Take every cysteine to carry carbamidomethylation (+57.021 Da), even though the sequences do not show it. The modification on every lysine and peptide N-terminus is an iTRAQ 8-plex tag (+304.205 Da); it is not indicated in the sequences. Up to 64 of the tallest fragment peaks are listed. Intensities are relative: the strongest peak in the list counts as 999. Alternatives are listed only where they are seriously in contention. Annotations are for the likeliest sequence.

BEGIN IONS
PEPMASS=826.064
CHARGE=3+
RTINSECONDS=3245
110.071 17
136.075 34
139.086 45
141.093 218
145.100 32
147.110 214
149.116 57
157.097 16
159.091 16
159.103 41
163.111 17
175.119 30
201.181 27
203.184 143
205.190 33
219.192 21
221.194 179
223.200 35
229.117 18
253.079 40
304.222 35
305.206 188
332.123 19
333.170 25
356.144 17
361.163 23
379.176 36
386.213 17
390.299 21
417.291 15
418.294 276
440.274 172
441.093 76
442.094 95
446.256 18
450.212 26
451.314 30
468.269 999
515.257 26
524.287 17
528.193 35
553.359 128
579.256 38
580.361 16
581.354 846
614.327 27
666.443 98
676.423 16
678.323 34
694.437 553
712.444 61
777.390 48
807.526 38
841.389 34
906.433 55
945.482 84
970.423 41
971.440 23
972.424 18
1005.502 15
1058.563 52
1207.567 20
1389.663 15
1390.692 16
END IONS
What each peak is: 175.119 (y1); 450.212 (y3); 579.256 (y4); 678.323 (y5); 841.389 (y6); 970.423 (y7); 418.294 (b1); 945.482 (b6); 1058.563 (b7); 386.213 (y3-CH4SO); 515.257 (y4-CH4SO); 614.327 (y5-CH4SO); 777.390 (y6-CH4SO); 906.433 (y7-CH4SO); 1005.502 (y8-CH4SO); 972.424 (y16-H2O^2); 390.299 (a1); 136.075 (Imm-Y)
Putative peptide: LPEEGDLFDSVEYVEM(ox)QR
How sure: 90%
Calculated monoisotopic mass: 2475.1782 Da
Matched intensity: 15%
Backbone bonds with an ion: 9 of 17
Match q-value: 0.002
Protein: Putative E1b-55kD-associated protein (C7M84_014819, A0A3R7SMF4)
Measured neutral mass: 2475.170 Da
Residues whose order the peaks leave open: P2-D6, F8-V11, M16-Q17

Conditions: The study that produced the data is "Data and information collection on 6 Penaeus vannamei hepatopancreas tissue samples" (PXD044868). Species sampled: Penaeus vannamei. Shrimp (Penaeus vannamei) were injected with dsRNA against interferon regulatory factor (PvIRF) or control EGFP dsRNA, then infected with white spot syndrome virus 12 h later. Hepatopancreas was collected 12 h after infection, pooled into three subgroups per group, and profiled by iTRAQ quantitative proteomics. Sample details: material: hepatopancreas; treatment: white spot syndrome virus infection; time: 12 h post infection. Proteolytic enzyme: trypsin. The instrument was Q Exactive HF.